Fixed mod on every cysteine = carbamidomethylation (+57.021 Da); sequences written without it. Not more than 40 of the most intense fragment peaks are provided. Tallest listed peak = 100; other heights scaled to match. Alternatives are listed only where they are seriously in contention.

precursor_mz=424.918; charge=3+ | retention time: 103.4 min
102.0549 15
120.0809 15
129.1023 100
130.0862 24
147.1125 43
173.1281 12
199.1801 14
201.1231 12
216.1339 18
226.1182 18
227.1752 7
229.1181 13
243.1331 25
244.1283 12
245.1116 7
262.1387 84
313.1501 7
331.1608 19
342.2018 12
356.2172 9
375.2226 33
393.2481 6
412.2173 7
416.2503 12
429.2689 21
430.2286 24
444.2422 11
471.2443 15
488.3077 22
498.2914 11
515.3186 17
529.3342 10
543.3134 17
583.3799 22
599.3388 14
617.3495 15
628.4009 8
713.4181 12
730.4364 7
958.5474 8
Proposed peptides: {"VSKDILELIDK": "almost certain, 99%"}
Backbone bonds with an ion: 8 of 10; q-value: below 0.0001; Protein match: 14-3-3 epsilon (Q9U491); Observed mass: 1271.732 Da
Assigned peaks:
mz,ion
102.0549,imm E
129.1023,y(1)-H2O
130.0862,y(1)-NH3
147.1125,y(1)
199.1801,int. IL-CO
201.1231,int. DI-CO
216.1339,int. SK
227.1752,int. IL
229.1181,int. DI
243.1331,int. LE
244.1283,y(2)-H2O
245.1116,y(2)-NH3
262.1387,y(2)
313.1501,int. SKD-H2O
331.1608,int. SKD
342.2018,int. DIL
356.2172,int. ILE
375.2226,y(3)
412.2173,b(4)-H2O
430.2286,b(4)
444.2422,int. SKDI
471.2443,int. DILE
488.3077,y(4)
515.3186,a(5)
543.3134,b(5)
599.3388,y(5)-H2O
617.3495,y(5)
730.4364,y(6)
958.5474,y(8)

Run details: This one is from Schistosoma mansoni. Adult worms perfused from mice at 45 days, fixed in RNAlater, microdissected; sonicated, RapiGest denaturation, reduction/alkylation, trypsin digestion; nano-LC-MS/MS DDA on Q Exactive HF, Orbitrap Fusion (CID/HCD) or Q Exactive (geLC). Sample details: material: male head; time: adult, 45 days after mouse infection; sex: male. Cleaved with trypsin.